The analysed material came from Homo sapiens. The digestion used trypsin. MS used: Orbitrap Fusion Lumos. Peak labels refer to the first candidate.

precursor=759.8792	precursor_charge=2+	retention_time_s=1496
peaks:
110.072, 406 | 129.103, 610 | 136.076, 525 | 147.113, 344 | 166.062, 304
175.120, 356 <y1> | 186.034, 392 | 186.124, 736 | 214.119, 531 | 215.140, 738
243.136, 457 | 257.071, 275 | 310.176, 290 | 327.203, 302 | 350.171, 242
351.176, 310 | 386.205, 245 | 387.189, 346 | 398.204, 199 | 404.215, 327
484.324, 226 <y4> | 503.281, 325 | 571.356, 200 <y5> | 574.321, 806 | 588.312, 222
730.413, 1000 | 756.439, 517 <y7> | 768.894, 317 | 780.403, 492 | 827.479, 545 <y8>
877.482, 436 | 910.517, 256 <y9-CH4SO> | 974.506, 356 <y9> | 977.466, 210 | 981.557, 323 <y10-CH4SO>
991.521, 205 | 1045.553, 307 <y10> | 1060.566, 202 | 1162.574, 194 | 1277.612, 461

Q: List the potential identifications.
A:
* VDAGMAM[Oxidation]AGQSPVLR, very strong, 99%